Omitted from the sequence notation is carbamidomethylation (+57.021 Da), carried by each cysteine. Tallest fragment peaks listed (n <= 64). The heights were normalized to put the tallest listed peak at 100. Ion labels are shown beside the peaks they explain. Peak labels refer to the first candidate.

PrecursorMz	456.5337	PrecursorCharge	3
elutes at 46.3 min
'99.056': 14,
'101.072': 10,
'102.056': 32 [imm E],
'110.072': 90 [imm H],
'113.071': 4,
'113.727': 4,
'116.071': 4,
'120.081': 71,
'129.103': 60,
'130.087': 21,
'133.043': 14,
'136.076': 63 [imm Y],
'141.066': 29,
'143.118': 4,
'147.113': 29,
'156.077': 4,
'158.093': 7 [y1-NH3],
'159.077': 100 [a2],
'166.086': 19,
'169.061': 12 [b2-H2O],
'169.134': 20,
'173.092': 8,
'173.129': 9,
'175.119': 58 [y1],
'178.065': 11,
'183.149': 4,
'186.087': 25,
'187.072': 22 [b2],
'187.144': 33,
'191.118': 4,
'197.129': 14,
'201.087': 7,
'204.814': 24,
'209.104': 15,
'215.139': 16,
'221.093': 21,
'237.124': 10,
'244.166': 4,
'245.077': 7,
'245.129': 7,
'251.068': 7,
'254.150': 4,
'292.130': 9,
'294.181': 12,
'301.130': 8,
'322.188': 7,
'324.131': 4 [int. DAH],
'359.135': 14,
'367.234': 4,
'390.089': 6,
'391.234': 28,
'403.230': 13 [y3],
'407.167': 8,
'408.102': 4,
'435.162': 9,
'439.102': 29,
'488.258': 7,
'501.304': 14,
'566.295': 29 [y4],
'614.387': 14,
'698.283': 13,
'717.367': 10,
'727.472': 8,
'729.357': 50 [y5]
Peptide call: DAEDAHYYLDR, probability 99%
PTMs: none | Precursor error: +0.2 ppm | Matched intensity: 39% | Backbone bonds with an ion: 5 of 10 | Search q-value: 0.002 | Residues whose order the peaks leave open: D1-A2, E3-H6, L9-D10

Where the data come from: The digestion used trypsin. Note that the instrument was Q Exactive.